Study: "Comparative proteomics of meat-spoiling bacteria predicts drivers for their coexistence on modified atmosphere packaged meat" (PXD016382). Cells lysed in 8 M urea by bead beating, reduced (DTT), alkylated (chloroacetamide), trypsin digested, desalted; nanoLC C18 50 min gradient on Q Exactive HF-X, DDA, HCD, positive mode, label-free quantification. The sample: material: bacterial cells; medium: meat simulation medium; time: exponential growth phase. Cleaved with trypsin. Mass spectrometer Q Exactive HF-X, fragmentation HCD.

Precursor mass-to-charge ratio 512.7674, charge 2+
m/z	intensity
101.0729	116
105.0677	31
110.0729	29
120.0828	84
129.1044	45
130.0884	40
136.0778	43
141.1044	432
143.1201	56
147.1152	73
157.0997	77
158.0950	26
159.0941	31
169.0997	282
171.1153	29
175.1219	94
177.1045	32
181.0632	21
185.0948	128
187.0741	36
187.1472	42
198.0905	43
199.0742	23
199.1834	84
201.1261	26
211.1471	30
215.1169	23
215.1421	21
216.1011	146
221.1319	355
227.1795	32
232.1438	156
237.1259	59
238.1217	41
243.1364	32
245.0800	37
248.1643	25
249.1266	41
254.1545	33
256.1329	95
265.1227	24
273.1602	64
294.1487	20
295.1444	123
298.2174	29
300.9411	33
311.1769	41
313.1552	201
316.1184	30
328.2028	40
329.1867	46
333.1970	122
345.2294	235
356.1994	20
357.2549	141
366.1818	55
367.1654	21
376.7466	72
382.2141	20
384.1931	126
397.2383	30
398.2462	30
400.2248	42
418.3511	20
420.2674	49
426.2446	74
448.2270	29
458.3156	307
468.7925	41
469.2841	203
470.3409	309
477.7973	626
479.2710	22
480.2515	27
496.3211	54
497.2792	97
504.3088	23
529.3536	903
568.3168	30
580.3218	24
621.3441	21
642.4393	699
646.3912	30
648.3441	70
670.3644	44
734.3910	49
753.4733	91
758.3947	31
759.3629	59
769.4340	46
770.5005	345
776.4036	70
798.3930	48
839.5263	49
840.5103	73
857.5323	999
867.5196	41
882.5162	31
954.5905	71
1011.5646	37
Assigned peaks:
- 147.1152: y1 +K
- 333.1970: y2 +W
- 448.2270: y3 +D
- 648.3441: y5 +SL
- 776.4036: y6 +Q
- 249.1266: b2 +TF
- 129.1044: y1-H2O
- 130.0884: y1-NH3
- 758.3947: y6-H2O
- 221.1319: a2
- 101.0729: immonium Q
- 120.0828: immonium F
- 159.0941: immonium W
Rank 1: TFQSLDWK
Confidence in the match: 90%
Chemical formula: C48H69N11O14 | Monoisotopic mass: 1023.5025 Da | From protein: HD domain-containing protein (BTBSAS_60087, A0A1D2L385) | Organism: Brochothrix thermosphacta | Precursor neutral mass: 1023.520 Da | Order not fixed by the main ion series: T1-F2, S4-L5
Likely interfering peptide: APSQLAILGR, 2+, precursor 513.32. Ions: b2 169.0997, y1 175.1219, y2 232.1438, b3 256.1329, y3 345.2294, b4 384.1931, y4 458.3156, b5 497.2792, y5 529.3536, b6 568.3168, y6 642.4393, y7 770.5005, y8 857.5323, y9 954.5905